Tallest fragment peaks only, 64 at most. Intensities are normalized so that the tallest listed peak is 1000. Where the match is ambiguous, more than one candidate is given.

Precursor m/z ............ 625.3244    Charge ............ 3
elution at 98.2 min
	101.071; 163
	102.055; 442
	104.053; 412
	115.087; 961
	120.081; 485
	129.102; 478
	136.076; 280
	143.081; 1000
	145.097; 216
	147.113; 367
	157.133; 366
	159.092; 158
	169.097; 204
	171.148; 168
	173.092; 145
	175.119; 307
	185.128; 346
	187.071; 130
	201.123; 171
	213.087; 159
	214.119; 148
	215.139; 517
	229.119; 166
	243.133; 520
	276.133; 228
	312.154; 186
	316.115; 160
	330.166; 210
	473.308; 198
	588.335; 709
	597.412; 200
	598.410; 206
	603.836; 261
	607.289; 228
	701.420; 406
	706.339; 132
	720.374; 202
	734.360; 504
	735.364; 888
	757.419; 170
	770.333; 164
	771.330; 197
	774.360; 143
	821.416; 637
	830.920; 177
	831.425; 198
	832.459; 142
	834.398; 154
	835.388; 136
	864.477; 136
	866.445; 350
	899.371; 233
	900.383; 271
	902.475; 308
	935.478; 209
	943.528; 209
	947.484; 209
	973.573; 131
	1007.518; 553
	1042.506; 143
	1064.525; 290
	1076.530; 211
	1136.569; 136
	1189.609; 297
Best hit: AAADEVKLEDMLN(+0.98)GIGVK
Match confidence: near certain
Other candidates: none in contention
Calculated mass: 1872.9503 Da
Precursor mass error: +0.6 ppm
Matched intensity: 37%
Backbone bonds with an ion: 10 of 17
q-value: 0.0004
Order not shown by the fragments: D4-K7, G14-V17
Interpreted peaks:
- imm. E, 102.06
- imm. M, 104.05
- a2, 115.09
- y1-H2O, 129.10
- b2, 143.08
- y1, 147.11
- b3, 214.12
- ADE internal, 316.12
- y5, 473.31
- y6, 588.34
- y7, 701.42
- y15 2+, 830.92
- y15 2+ 13C, 831.43
- y8, 832.46
- y16 2+, 866.45
- y9, 947.48
- b10, 1042.51
- y10, 1076.53
- y11, 1189.61

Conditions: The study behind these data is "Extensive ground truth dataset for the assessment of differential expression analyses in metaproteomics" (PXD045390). Cleavage enzyme: trypsin. These are HCD spectra acquired on Orbitrap Exploris 480.